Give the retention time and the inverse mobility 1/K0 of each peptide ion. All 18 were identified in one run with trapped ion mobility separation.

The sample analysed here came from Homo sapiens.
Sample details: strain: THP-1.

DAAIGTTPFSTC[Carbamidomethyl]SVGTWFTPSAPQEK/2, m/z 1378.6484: 85.1 min, 1/K0 1.348
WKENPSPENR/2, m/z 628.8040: 7.8 min, 1/K0 0.907
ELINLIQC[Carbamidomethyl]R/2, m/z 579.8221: 61.8 min, 1/K0 0.890
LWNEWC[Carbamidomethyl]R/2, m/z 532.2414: 44.8 min, 1/K0 0.845
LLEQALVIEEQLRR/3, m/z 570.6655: 73.6 min, 1/K0 0.854
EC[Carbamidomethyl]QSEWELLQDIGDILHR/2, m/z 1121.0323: 91.7 min, 1/K0 1.205
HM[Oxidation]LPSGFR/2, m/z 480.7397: 13.3 min, 1/K0 0.833
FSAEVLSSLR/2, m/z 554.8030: 60.7 min, 1/K0 0.853
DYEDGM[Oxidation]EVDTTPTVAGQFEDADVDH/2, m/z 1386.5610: 66.6 min, 1/K0 1.307
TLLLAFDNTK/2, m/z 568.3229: 64.5 min, 1/K0 0.896
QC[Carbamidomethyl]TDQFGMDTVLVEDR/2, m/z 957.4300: 67.1 min, 1/K0 1.118
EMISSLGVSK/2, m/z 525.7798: 35.6 min, 1/K0 0.864
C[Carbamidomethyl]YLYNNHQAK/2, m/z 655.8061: 8.5 min, 1/K0 0.938
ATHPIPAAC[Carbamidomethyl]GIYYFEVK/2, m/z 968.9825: 65.6 min, 1/K0 1.162
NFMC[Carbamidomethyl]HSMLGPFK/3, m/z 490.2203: 56.0 min, 1/K0 0.750
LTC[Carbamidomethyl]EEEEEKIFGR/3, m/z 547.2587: 44.3 min, 1/K0 0.830
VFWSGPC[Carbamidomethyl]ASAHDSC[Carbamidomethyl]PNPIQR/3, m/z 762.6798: 50.3 min, 1/K0 0.928
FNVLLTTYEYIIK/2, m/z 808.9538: 89.7 min, 1/K0 1.091